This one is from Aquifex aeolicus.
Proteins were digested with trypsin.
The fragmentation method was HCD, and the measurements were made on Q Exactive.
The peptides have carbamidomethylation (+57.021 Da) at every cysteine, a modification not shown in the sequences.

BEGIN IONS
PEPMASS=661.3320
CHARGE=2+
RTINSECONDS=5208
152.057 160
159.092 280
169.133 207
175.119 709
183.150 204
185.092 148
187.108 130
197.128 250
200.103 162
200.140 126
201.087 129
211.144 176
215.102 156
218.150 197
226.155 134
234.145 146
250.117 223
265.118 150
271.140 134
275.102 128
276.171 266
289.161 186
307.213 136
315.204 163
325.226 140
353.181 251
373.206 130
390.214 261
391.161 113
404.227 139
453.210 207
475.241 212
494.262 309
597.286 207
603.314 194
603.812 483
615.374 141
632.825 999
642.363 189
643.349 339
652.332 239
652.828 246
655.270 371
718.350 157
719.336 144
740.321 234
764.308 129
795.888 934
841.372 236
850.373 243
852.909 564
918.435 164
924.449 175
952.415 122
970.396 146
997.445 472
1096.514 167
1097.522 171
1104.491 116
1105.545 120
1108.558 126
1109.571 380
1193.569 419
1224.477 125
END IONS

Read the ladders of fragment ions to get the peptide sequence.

Precursor (2+) at m/z 661.3320: neutral mass 1320.649 Da.

y series, read from the C-terminus, starting from water plus a proton (19.018):
y2 218.150: +199.132 = a gap that may be A + K (this step gives no order)
y3 404.227: +186.077 = W
y? 719.336: +315.109 = a gap that may be E + W (this step gives no order)
y? 850.373: +131.037 = M
y? 997.445: +147.072 = F
y? 1096.514: +99.069 = V
y? 1193.569: +97.055 = P
Subtracting the last y ion from MH+: 128.09 = K

b ions in order from the N-terminus, measured from a proton (1.007):
b2 226.155: +225.148 = a gap that may be K + P (this step gives no order)
b3 325.226: +99.071 = V
b? 718.350: +393.124 = a stretch of undetermined residues
b? 918.435: +200.085 = a gap that may be A + E (this step gives no order)
From the last b ion up to MH+ less water: 385.21 = a stretch of undetermined residues

b 718.350 plus y 719.336 differs from the neutral mass plus two protons by 115.02 = D

Partial sequence: KPVFMD[200.085 Da]W[199.132 Da].

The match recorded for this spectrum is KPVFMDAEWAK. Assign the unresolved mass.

AE accounts for the 200.085 gap (calc. 200.080).
AK accounts for the 199.132 gap (calc. 199.132).
Whole peptide: calculated 1320.654 Da, measured 1320.649.

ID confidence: 0.99
Annotated peaks: immonium W 159.092, y2-H2O 200.140, y2 218.150, b2 226.155, b3-H2O 307.213, b3 325.226, y3 404.227, y10²⁺ 597.286, precursor-H2O²⁺ 652.332, precursor-NH3²⁺ 652.828, b6 718.350, y6 719.336, y7 850.373, b8 918.435, y8 997.445, y9 1096.514, y9 M+1 1097.522, y10 1193.569